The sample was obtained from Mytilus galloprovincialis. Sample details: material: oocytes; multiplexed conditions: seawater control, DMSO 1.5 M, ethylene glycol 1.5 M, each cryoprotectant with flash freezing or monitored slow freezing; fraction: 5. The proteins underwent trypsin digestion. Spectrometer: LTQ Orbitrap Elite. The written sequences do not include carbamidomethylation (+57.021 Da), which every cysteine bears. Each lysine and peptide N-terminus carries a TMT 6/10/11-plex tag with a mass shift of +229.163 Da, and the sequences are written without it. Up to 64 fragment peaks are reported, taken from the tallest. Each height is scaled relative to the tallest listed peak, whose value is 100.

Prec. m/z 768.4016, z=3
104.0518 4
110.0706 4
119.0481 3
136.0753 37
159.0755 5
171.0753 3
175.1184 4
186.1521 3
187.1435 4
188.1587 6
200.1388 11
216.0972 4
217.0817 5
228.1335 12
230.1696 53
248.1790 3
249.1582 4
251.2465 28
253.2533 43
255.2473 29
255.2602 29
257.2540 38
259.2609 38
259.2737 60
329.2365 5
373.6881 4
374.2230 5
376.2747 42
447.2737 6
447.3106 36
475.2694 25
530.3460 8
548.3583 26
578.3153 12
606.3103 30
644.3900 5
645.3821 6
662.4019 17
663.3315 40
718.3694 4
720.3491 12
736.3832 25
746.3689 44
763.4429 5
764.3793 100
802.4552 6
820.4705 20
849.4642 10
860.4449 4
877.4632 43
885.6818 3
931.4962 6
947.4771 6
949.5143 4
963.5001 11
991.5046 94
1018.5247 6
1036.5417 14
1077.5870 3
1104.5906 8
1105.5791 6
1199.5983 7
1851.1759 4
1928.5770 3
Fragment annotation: 104.0518 = imm. M, 136.0753 = imm. Y, 159.0755 = int GT, 200.1388 = int LN-CO, 216.0972 = int TN, 217.0817 = int SE, 228.1335 = int LN, 230.1696 = whole tag, 374.2230 = b2, 376.2747 = y1, 447.2737 = a3, 447.3106 = y2, 475.2694 = b3, 530.3460 = y3-H2O, 548.3583 = y3, 578.3153 = a4, 606.3103 = b4, 644.3900 = y4-H2O, 662.4019 = y4, 663.3315 = b5, 736.3832 = a6, 746.3689 = b6-H2O, 763.4429 = y5, 764.3793 = b6, 802.4552 = y6-H2O, 820.4705 = y6, 849.4642 = a7, 877.4632 = b7, 931.4962 = y7-H2O, 949.5143 = y7, 991.5046 = b8, 1018.5247 = y8-H2O, 1036.5417 = y8, 1104.5906 = b9, 1199.5983 = y9
Sequences that fit:
  GSTMGTLNIYSEGTNTAK - high
Modifications: only the fixed ones | Chemical formula: C92[13C]8H165N23[15N]2O34S | Monoisotopic mass: 2302.1881 Da | Bonds covered: 16 of 17 | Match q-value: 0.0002